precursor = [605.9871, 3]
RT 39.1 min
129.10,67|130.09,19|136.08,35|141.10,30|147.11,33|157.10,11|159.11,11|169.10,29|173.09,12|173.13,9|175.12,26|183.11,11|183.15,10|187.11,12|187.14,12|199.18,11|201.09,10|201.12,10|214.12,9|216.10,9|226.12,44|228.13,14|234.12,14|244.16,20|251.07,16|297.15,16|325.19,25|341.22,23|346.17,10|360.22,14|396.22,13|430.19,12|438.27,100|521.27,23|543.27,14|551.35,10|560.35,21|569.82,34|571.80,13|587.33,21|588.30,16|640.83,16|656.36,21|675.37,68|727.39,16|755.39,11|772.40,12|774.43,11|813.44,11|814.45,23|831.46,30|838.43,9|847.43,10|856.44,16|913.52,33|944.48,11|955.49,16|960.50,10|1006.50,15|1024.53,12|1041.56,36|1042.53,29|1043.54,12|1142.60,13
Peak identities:
147.11 → y(1)+ +K
360.22 → y(3)+ +NV
560.35 → y(5)+ +SL
675.37 → y(6)+ +D
774.43 → y(7)+ +V
831.46 → y(8)+ +G
960.50 → y(9)+ +E
430.19 → b(4)+
543.27 → b(5)+ +L
656.36 → b(6)+ +I
727.39 → b(7)+ +A
856.44 → b(8)+ +E
129.10 → y(1)-H2O+
130.09 → y(1)-NH3+
813.44 → y(8)-H2O+
838.43 → b(8)-H2O+
First choice: ADDKLIAEEGVDSLNVK
Reliability: 99%
Mods: none; Theoretical neutral mass: 1814.9262 Da; Error: +7.3 ppm; Intensity explained: 29%; Bond coverage: 11 of 16; Protein: Mitochondrial proton/calcium exchanger protein (LETM1, O95202); Protein's organism: Homo sapiens; Observed mass: 1814.939 Da; Order not fixed by the main ion series: A1-K4, S13-L14, N15-V16

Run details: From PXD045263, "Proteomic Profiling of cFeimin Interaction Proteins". This sample is of Homo sapiens origin. Conditions of this sample: strain: HSkMC; material: skeletal muscle cells; genotype: overexpression of Flag-tagged cFeimin; treatment: adenoviral infection; bait Flag-cFeimin; time: 48 h differentiation; extract: anti-Flag (DYKDDDK) agarose pull-down; fraction: gel region 75-150 kDa. The proteins were cleaved with trypsin. Run on Orbitrap Fusion, fragmented with HCD.